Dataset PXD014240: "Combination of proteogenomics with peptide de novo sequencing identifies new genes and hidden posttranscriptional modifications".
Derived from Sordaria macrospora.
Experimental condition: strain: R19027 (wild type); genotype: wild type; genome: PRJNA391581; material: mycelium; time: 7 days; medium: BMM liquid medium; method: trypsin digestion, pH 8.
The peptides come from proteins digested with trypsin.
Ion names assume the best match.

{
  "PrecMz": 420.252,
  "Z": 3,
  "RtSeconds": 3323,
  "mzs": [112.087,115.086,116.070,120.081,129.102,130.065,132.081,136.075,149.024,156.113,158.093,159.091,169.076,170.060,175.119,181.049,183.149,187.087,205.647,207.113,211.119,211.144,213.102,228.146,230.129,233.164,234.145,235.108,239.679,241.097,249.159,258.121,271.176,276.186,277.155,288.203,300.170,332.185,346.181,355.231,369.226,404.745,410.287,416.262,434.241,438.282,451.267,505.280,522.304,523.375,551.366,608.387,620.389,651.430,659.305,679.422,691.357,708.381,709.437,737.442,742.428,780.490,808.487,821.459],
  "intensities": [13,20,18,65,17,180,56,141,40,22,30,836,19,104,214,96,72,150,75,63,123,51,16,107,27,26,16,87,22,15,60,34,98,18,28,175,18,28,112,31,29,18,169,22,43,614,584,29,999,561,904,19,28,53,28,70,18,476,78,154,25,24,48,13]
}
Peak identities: 175.119: y_1 | 288.203: y_2 | 451.267: y_3 | 522.304: y_4 | 708.381: y_5 | 821.459: y_6 | 228.146: b_2 | 438.282: b_4 | 551.366: b_5 | 276.186: b_5^2 | 737.442: b_6 | 369.226: b_6^2 | 808.487: b_7 | 404.745: b_7^2 | 158.093: y_1-17 | 271.176: y_2-17 | 434.241: y_3-17 | 505.280: y_4-17 | 691.357: y_5-17 | 346.181: y_5-17^2 | 211.119: b_2-17 | 410.287: a_4 | 523.375: a_5 | 780.490: a_7 | 183.149: internal-PL-28 | 207.113: internal-AY-28 | 211.144: internal-PL | 230.129: internal-WA-28 | 235.108: internal-AY | 249.159: internal-YI-28 | 258.121: internal-WA | 277.155: internal-YI | 300.170: internal-LW | 112.087: imm(R-17) | 136.075: imm(Y) | 159.091: imm(W)
Best hit: ARPLLWAYIR
Estimated confidence: 0.99
PTMs: none; Theoretical neutral mass: 1257.7346 Da; Share of listed intensity explained: 84%; Bond coverage: 7 of 9; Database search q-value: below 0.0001; Order taken from the database: A1-R2, P3-L4